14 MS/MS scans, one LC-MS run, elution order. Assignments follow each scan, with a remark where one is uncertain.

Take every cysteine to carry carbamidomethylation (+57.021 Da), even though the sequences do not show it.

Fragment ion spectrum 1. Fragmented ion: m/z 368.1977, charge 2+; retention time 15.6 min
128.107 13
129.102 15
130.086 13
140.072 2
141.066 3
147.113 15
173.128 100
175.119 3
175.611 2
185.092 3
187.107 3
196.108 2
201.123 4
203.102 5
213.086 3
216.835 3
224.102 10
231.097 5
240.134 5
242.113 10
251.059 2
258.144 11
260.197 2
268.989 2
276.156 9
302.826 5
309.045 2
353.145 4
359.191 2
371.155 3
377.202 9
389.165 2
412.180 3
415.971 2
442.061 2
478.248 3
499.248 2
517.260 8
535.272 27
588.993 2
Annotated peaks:
147.113 y1 +K
276.156 y2 +E
377.202 y3 +T
478.248 y4 +T
535.272 y5 +G
201.123 b2 +SI
258.144 b3 +G
359.191 b4 +T
129.102 y1-H2O
130.086 y1-NH3
517.260 y5-H2O
240.134 b3-H2O
173.128 a2
185.092 int(TT-H2O)
203.102 int(TT)
213.086 int(TE-H2O)
231.097 int(TE)
389.165 int(GTTE)
Best match: SIGTTEK
Certainty: 99%
Chemical formula: C30H54N8O13 | Calculated mass: 734.3810 Da | Matched intensity: 75%

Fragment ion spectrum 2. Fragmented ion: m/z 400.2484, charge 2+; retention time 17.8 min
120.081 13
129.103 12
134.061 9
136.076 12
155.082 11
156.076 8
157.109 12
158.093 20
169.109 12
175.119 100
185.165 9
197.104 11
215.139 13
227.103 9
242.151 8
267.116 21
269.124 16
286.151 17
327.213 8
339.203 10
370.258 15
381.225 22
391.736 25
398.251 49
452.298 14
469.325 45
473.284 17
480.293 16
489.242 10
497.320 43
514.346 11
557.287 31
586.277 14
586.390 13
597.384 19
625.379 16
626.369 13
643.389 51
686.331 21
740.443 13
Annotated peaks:
175.119 y1 +R
473.284 y4 +AVQ
643.389 y6 +GL
327.213 b3 +RGL
398.251 b4 +A
497.320 b5 +V
625.379 b6 +Q
157.109 y1-H2O
158.093 y1-NH3
286.151 y2-NH3
197.104 b2-NH3
381.225 b4-NH3
480.293 b5-NH3
370.258 a4
469.325 a5
597.384 a6
391.736 parent-NH3 2+
242.151 int(GLA)
Best match: RGLAVQR
Certainty: 99%
Chemical formula: C33H62N14O9 | Calculated mass: 798.4824 Da | Matched intensity: 63%

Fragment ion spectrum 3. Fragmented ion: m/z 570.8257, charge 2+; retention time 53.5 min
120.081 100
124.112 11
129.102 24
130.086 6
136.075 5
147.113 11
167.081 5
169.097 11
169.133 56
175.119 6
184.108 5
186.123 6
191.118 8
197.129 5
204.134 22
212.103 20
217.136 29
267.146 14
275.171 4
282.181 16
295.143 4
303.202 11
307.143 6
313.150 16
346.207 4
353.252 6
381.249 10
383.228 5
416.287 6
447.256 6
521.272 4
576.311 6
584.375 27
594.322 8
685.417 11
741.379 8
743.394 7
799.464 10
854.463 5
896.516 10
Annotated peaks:
147.113 y1 +K
204.134 y2 +G
303.202 y3 +V
416.287 y4 +L
584.375 y6 +PA
685.417 y7 +T
799.464 y8 +N
896.516 y9 +P
129.102 y1-H2O
130.086 y1-NH3
186.123 y2-H2O
217.136 a2
282.181 int(PAL)
313.150 int(PNT)
381.249 int(PALV)
383.228 int(TPAL)
594.322 int(PNTPAL)
Best match: IMPNTPALVGK
Certainty: 99%
Chemical formula: C51H89N13O14S | Calculated mass: 1139.6373 Da | Matched intensity: 43%

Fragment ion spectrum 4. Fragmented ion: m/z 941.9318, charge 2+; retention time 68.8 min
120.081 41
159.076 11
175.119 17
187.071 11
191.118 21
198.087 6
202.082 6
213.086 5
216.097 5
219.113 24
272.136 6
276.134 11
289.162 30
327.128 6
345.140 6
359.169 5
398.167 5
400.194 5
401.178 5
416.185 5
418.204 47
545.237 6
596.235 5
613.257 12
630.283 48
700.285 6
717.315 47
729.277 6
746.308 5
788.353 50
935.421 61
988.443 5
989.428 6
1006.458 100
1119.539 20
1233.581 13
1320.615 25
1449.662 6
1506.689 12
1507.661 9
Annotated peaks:
175.119 y1 +R
289.162 y2 +N
418.204 y3 +E
630.283 y5 +PD
717.315 y6 +S
788.353 y7 +A
935.421 y8 +F
1006.458 y9 +A
1119.539 y10 +I
1233.581 y11 +N
1320.615 y12 +S
1449.662 y13 +E
1506.689 y14 +G
219.113 b2 +FA
276.134 b3 +G
272.136 y2-NH3
400.194 y3-H2O
401.178 y3-NH3
613.257 y5-NH3
700.285 y6-NH3
988.443 y9-H2O
989.428 y9-NH3
359.169 b4-H2O
545.237 b6-H2O
746.308 b8-H2O
191.118 a2
159.076 int(GT)
187.071 int(GE)
198.087 int(GTG-H2O)
202.082 int(SN)
213.086 int(PD)
216.097 int(GTG)
345.140 int(GTGE)
120.081 Imm-F
Best match: FAGTGESNIAFASPDENR
Certainty: 99%
Chemical formula: C80H119N23O30 | Calculated mass: 1881.8493 Da | Matched intensity: 95%

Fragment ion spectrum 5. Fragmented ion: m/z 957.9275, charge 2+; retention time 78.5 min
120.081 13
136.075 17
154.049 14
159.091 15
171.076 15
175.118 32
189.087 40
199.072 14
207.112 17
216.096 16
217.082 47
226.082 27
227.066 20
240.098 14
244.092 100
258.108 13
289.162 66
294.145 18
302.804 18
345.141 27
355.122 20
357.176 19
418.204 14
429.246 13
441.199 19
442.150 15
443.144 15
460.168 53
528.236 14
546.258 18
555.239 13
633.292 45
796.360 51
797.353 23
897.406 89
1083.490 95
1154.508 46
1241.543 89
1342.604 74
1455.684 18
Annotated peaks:
175.118 y1 +R
289.162 y3 +GG
418.204 y4 +E
546.258 y5 +Q
633.292 y6 +S
796.360 y7 +Y
897.406 y8 +T
1083.490 y9 +W
1154.508 y10 +A
1241.543 y11 +S
1342.604 y12 +T
1455.684 y13 +L
217.082 b2 +SE
345.141 b3 +Q
460.168 b4 +D
199.072 b2-H2O
442.150 b4-H2O
443.144 b4-NH3
555.239 b5-H2O
189.087 a2
216.096 int(SQ)
240.098 int(EQ-H2O)
244.092 int(QD)
258.108 int(EQ)
357.176 int(QDL)
136.075 Imm-Y
159.091 Imm-W
Best match: SEQDLTSAWTYSQEGGR
Certainty: 99%
Chemical formula: C80H119N23O32 | Calculated mass: 1913.8391 Da | Matched intensity: 82%

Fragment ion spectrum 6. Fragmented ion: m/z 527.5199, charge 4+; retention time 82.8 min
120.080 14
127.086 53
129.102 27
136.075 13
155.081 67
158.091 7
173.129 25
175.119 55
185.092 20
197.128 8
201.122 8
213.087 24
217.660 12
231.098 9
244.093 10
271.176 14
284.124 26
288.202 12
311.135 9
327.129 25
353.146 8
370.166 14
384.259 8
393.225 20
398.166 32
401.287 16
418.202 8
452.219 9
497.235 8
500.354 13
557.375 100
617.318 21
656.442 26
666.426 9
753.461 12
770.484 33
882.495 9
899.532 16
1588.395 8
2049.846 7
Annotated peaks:
175.119 y1 +R
393.225 y3 +FA
617.318 y5 +SH
158.091 y1-NH3
370.166 b3-NH3
185.092 b3-H2O 2+
120.080 Imm-F
136.075 Imm-Y
Best match: KEELDTYRNELVSHFAR
Certainty: 60%

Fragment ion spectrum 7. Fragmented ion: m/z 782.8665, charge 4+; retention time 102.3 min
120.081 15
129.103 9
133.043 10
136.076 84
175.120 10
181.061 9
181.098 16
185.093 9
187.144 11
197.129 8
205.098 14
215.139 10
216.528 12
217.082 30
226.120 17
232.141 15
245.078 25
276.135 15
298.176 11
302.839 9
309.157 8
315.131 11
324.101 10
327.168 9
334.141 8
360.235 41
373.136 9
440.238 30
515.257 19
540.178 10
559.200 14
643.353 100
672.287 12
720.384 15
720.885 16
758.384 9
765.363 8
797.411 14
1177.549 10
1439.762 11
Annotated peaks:
360.235 y3 +GRK
643.353 y6 +PAD
758.384 y7 +D
1439.762 y13
720.384 y13 2+
245.078 b2 +DE
373.136 b3 +Q
559.200 b5 +GE
672.287 b6 +I
129.103 y1-H2O
217.082 a2
187.144 int(IT-CO)
197.129 int(IT-H2O)
215.139 int(IT)
226.120 int(PQ)
309.157 int(PQT-H2O)
315.131 int(EQG)
324.101 int(YC)
327.168 int(PQT)
540.178 int(CTYD)
133.043 Imm-C(cam)
136.076 Imm-Y
720.885 y13 2+ isotope
Best match: DEQGEITTIYCTYDPQTLNKDPADGRK
Certainty: 90%
Chemical formula: C132H206N36O50S | Calculated mass: 3127.4404 Da | Matched intensity: 68%

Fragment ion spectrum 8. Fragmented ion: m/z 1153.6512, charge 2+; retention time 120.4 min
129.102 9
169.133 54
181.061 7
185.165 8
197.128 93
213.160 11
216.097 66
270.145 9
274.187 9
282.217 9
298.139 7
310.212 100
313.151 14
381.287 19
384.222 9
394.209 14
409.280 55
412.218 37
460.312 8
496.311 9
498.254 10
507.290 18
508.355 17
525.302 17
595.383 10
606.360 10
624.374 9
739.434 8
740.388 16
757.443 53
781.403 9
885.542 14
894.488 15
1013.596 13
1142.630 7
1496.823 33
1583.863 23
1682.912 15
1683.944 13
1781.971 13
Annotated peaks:
460.312 y4
757.443 y7 +PAE
885.542 y8 +K
1013.596 y10 +GA
1142.630 y11 +E
1496.823 y15
1583.863 y16 +S
1682.912 y17 +V
216.097 b2 +SQ
313.151 b3 +P
412.218 b4 +V
525.302 b5 +I
624.374 b6 +V
129.102 y1-H2O
739.434 y7-H2O
394.209 b4-H2O
507.290 b5-H2O
606.360 b6-H2O
384.222 a4
169.133 int(PV-CO)
185.165 int(VI-CO)
197.128 int(PV)
213.160 int(VI)
298.139 int(PAE)
310.212 int(PVI)
409.280 int(PVIV)
498.254 int(PAESL)
595.383 int(PVIVVS)
Best match: SQPVIVVSPSGIEGAKPAESLIK
Certainty: 99%
Chemical formula: C103H176N26O33 | Calculated mass: 2305.2893 Da | Matched intensity: 83%

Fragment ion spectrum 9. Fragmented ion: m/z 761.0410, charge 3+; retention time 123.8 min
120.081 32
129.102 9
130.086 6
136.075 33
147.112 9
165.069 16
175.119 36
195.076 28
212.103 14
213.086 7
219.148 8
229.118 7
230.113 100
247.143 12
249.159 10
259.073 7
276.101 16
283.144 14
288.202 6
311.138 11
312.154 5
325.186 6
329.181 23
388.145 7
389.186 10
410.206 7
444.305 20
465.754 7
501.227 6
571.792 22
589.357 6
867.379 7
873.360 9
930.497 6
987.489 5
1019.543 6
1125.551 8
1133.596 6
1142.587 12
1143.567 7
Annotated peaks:
175.119 y1 +R
444.305 y3 +IR
930.497 y7
465.754 y7 2+
1142.587 y9 +PD
571.792 y9 2+
230.113 b2 +TQ
329.181 b3 +V
1125.551 y9-NH3
212.103 b2-H2O
213.086 b2-NH3
312.154 b3-NH3
219.148 int(VF-CO)
229.118 int(DI)
247.143 int(VF)
283.144 int(FY-CO)
311.138 int(FY)
388.145 int(GTND)
410.206 int(VFY)
120.081 Imm-F
136.075 Imm-Y
Best match: TQVFYIGTNDPDELEDIRR
Certainty: 90%
Chemical formula: C99H153N27O35 | Calculated mass: 2280.1022 Da | Matched intensity: 69%

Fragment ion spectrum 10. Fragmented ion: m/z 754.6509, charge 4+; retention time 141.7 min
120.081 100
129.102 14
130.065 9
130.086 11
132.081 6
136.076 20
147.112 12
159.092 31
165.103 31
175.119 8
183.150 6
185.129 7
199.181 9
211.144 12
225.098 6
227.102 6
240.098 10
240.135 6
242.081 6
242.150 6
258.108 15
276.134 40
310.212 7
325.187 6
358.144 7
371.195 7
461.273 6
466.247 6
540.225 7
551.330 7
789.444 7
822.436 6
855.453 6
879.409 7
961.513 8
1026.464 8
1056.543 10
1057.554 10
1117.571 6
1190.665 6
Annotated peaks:
147.112 y1 +K
822.436 y8
1056.543 y10 +PH
276.134 b2 +FQ
129.102 y1-H2O
130.086 y1-NH3
183.150 int(PL-CO)
185.129 int(LA)
211.144 int(PL)
242.150 int(QI)
310.212 int(PLV)
120.081 Imm-F
136.076 Imm-Y
1057.554 y10 isotope
Best match: FQIISQHPLVIFDVAHNPHAAGYLAEK
Certainty: 60%

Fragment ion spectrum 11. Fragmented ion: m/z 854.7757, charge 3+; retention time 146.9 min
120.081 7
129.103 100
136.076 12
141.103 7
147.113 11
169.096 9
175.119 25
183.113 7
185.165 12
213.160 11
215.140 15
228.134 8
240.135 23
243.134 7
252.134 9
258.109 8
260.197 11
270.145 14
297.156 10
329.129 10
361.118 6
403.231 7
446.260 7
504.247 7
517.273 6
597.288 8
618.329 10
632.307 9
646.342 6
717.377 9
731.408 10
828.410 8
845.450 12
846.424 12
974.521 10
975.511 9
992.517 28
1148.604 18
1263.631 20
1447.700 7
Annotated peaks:
147.113 y1 +K
260.197 y2 +L
446.260 y4 +GE
646.342 y6 +AE
717.377 y7 +A
846.424 y8 +E
974.521 y9 +K
1447.700 y13
243.134 b2 +LE
129.103 y1-H2O
828.410 y8-H2O
215.140 a2
252.134 int(PAT-H2O)
258.109 int(AEG)
270.145 int(PAT)
361.118 int(CEA)
504.247 int(PATYA)
632.307 int(PATYAQ)
136.076 Imm-Y
Best match: LEKPATYAQICEAIKEAAEGELK
Certainty: 90%
Chemical formula: C112H184N28O38S | Calculated mass: 2561.3047 Da | Matched intensity: 51%
Probably mixed in: AGMSVDGVFNLTNIDR (2+, m/z 854.92): y1 175.119, y3 403.231, y4 517.273, y6 731.408, y7 845.450, y8 992.517, y10 1148.604, y11 1263.631

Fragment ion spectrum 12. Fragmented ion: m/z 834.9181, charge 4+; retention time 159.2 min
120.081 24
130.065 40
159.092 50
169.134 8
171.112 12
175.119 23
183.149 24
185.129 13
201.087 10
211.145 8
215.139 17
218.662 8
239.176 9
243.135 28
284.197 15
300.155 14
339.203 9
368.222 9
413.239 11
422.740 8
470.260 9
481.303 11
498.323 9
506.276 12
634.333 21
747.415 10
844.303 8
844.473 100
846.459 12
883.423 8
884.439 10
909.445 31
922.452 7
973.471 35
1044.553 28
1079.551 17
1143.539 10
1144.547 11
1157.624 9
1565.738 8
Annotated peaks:
175.119 y1 +R
506.276 y4 +TVM
634.333 y5 +Q
747.415 y6 +I
844.473 y7 +P
422.740 y7 2+
1044.553 y9 +AE
243.135 b2 +LE
883.423 b15 2+
215.139 a2
183.149 int(PI-CO)
185.129 int(LA)
201.087 int(AE)
211.145 int(PI)
284.197 int(VLA)
339.203 int(PIQ)
413.239 int(EVLA)
159.092 Imm-W
Best match: LEVNESHLREELDSNWEVLAEPIQTVMR
Certainty: 90%
Chemical formula: C144H230N40O49S | Calculated mass: 3335.6456 Da | Matched intensity: 56%

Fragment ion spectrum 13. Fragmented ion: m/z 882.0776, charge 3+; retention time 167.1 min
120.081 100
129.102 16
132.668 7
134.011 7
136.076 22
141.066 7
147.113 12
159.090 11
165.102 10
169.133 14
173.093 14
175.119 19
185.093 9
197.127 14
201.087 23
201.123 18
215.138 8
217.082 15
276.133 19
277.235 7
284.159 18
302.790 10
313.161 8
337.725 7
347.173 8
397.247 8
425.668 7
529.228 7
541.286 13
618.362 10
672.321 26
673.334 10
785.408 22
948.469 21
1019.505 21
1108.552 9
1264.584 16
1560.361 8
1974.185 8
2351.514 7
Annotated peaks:
175.119 y1 +R
541.286 y5
672.321 y6 +M
785.408 y7 +L
948.469 y8 +Y
1019.505 y9 +A
1264.584 y11 +NM
201.087 b2 +EA
173.093 a2
201.123 int(LS)
217.082 int(SE)
276.133 int(FQ)
347.173 int(AFQ)
120.081 Imm-F
136.076 Imm-Y
Best match: EAFQAELSEFDINMAYLMATGHR
Certainty: 90%
Chemical formula: C116H174N30O37S2 | Calculated mass: 2643.2098 Da | Matched intensity: 60%

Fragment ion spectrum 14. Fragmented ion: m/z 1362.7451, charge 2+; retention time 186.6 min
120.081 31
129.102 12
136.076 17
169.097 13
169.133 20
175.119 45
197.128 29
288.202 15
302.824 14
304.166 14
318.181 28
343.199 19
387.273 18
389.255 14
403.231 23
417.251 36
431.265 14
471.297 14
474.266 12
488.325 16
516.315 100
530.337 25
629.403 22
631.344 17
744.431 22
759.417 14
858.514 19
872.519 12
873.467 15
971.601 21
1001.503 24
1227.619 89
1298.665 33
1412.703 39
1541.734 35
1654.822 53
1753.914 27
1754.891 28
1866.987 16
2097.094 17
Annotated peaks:
175.119 y1 +R
288.202 y2 +I
387.273 y3 +V
631.344 y5 +DE
744.431 y6 +I
873.467 y7 +E
1227.619 y10 +PQE
1298.665 y11 +A
1412.703 y12 +N
1541.734 y13 +E
1654.822 y14 +L
1753.914 y15 +V
1866.987 y16 +L
403.231 b4
516.315 b5 +L
629.403 b6 +L
858.514 b8 +TQ
971.601 b9 +L
488.325 a5
169.097 int(AP)
304.166 int(VFG)
318.181 int(FGL)
343.199 int(LTQ)
417.251 int(VFGL)
431.265 int(FGLL)
120.081 Imm-F
Best match: VVFGLLTQLVLENAPQEEIDEVIR
Certainty: 99%
Chemical formula: C123H202N30O39 | Calculated mass: 2723.4745 Da | Matched intensity: 75%

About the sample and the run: The study's record names Candida albicans and Proteus mirabilis HI4320. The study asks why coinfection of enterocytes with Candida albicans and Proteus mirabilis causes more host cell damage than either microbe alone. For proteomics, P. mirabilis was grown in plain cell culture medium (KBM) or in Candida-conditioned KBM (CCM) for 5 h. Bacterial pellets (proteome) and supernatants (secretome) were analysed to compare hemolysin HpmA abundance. Recorded for this sample: strain: HI4320; medium: KBM cell culture medium; treatment: none (unconditioned medium); time: 5 h. Peptides were generated by digestion with trypsin. Spectra were acquired on Q Exactive HF.